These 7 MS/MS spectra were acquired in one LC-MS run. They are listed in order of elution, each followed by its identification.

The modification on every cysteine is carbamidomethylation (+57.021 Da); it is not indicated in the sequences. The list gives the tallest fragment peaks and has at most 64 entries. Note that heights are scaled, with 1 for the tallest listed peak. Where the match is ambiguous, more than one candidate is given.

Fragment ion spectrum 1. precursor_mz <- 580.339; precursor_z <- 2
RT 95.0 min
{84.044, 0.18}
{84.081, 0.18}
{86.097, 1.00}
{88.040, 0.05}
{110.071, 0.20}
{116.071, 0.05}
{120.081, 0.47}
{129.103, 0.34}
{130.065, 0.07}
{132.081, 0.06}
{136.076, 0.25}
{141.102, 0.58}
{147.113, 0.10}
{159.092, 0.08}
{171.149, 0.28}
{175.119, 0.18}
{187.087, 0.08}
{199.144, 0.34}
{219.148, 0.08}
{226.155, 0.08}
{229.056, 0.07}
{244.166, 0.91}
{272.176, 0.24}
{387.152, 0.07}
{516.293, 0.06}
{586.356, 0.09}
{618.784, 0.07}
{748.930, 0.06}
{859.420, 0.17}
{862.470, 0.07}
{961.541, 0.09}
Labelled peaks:
147.113: y1 +K
586.356: y6
862.470: y8 +FE
961.541: y9 +V
199.144: b2 +VV
129.103: y1-H2O
171.149: a2
84.044: imm E-H2O
84.081: imm K-NH3
86.097: imm L/I
120.081: imm F
Putative IDs:
1) VVVFEPATGLK | fairly confident
Calculated monoisotopic mass: 1158.6649 Da
Species: Caenorhabditis elegans

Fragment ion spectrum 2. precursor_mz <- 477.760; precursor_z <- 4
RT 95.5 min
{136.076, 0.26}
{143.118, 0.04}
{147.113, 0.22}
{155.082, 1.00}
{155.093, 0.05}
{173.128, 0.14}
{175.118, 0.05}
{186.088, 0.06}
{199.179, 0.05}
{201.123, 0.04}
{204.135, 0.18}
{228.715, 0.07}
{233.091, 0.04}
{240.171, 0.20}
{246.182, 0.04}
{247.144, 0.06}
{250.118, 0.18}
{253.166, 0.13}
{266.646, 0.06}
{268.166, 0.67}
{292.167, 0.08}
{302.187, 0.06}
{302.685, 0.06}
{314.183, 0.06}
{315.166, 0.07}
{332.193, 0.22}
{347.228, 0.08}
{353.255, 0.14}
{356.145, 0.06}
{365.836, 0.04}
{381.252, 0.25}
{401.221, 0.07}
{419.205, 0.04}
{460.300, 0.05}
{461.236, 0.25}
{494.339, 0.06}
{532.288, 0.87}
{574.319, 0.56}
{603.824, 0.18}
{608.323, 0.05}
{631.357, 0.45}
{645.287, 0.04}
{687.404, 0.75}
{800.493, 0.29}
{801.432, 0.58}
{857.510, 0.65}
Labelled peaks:
147.113: y1 +K
246.182: y2 +V
347.228: y3 +T
801.432: y7
401.221: y7²⁺
603.824: y10²⁺ +NYK
532.288: b4
266.646: b4²⁺
631.357: b5 +V
253.166: b2-NH3
356.145: internal PEE
419.205: internal RFD
136.076: imm Y
Putative IDs:
1) LRFDVANYKPEEVTVK | fairly confident
Calculated monoisotopic mass: 1907.0153 Da
Species: Caenorhabditis elegans

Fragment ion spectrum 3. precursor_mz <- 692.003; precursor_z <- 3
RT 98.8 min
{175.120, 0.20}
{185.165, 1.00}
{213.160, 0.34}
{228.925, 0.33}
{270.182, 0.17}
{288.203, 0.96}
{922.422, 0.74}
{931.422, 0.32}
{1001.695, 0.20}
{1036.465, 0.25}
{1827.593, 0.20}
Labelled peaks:
175.120: y1 +R
288.203: y2 +L
922.422: y8
1036.465: y9 +N
931.422: y17²⁺
213.160: b2 +VL
270.182: b3 +G
185.165: a2
Putative IDs:
1) VLGYGFDASKNPGDSYDLR | fairly confident
Calculated monoisotopic mass: 2072.9803 Da
Species: Caenorhabditis elegans

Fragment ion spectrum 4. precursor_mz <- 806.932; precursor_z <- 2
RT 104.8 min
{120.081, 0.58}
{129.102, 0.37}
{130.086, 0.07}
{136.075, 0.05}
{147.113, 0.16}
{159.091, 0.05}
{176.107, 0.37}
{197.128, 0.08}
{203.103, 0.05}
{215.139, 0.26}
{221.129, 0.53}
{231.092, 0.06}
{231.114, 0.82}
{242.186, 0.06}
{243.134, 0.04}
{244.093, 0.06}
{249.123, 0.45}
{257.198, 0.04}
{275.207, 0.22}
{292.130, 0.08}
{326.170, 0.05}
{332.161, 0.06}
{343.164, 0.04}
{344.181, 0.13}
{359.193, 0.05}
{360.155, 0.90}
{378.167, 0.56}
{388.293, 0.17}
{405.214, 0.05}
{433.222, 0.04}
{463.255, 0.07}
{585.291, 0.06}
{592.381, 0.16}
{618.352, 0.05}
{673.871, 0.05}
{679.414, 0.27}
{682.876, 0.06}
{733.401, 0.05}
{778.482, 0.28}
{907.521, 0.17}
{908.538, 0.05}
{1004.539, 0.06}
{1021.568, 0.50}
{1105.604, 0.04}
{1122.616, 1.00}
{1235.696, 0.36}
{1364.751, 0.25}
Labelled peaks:
147.113: y1 +K
275.207: y2 +K
388.293: y3 +I
592.381: y5 +GF
679.414: y6 +S
778.482: y7 +V
907.521: y8 +E
1021.568: y9 +N
1122.616: y10 +T
1235.696: y11 +I
618.352: y11²⁺
1364.751: y12 +E
682.876: y12²⁺
733.401: y13²⁺ +T
249.123: b2 +FT
378.167: b3 +E
129.102: y1-H2O
130.086: y1-NH3
257.198: y2-H2O
1004.539: y9-NH3
1105.604: y10-NH3
673.871: y12-H2O²⁺
231.114: b2-H2O
360.155: b3-H2O
221.129: a2
197.128: internal IT-H2O
215.139: internal IT
242.186: internal IK
243.134: internal EI
244.093: internal NE
292.130: internal SGF
326.170: internal TEI-H2O
343.164: internal NEV
344.181: internal TEI
405.214: internal SGFI
120.081: imm F
Putative IDs:
1) FTEITNEVSGFIKK | confident
Calculated monoisotopic mass: 1611.8508 Da
Species: Caenorhabditis elegans

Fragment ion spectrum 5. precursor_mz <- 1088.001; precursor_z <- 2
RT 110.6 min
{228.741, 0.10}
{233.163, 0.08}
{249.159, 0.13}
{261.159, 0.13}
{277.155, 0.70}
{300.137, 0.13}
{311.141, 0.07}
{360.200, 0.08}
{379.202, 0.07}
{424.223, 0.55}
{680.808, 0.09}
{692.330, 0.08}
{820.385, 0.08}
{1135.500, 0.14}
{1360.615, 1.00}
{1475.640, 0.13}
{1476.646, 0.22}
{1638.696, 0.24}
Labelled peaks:
360.200: y3 +GQR
692.330: y7
820.385: y8 +Q
1135.500: y11 +ADE
1360.615: y13 +PQ
680.808: y13²⁺
1475.640: y14 +D
1638.696: y15 +Y
277.155: b2 +LY
424.223: b3 +F
249.159: a2
233.163: internal FL-CO
261.159: internal FL
311.141: internal YF
1476.646: y14 13C
Putative IDs:
1) LYFLYDPQADEQSGTSGQR | confident
Calculated monoisotopic mass: 2173.9916 Da
Species: Caenorhabditis elegans

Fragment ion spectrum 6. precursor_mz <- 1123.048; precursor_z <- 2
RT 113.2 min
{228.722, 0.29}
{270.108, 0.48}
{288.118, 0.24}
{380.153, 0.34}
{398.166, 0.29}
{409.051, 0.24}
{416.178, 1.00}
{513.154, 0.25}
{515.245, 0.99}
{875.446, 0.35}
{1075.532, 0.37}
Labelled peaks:
875.446: y8
1075.532: y10 +EA
288.118: b3 +[Acetyl]-ASS
416.178: b4 +Q
515.245: b5 +V
270.108: b3-H2O
398.166: b4-H2O
Putative IDs:
1) [Acetyl]-ASSQVQDVELAEAGDTINEVK | fairly confident
Calculated monoisotopic mass: 2244.0758 Da
Species: Caenorhabditis elegans

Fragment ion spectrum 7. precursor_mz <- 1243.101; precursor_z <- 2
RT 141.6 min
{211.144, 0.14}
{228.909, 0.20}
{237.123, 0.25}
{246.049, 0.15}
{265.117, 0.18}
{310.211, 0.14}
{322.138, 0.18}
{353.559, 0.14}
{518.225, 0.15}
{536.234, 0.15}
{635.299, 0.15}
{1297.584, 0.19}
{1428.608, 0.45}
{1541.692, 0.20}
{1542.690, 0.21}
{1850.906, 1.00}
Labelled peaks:
1297.584: y11
1428.608: y12 +M
1541.692: y13 +L
1850.906: y16 +PLV
265.117: b2 +TY
322.138: b3 +G
536.234: b5 +VD
635.299: b6 +V
518.225: b5-H2O
237.123: a2
211.144: internal PL
310.211: internal VPL
1542.690: y13 13C
Putative IDs:
1) TYGVDVPLVLMNSFNTNEDTQK | fairly confident
Calculated monoisotopic mass: 2484.1843 Da
Species: Caenorhabditis elegans

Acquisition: Origin (species): Caenorhabditis elegans. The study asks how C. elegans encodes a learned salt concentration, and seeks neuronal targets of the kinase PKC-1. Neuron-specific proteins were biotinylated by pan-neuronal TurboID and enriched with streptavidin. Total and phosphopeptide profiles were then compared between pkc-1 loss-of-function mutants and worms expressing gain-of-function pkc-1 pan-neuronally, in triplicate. Conditions of this sample: material: whole animals, neuronal proteins labelled by TurboID; genotype: pan-neuronal pkc-1(A160E) gain of function; pan-neuronal TurboID; time: young adult; extract: streptavidin-enriched proteins, total peptides. Proteolysis: trypsin. Mass spectrometer: Q Exactive HF. Fragmentation method: HCD.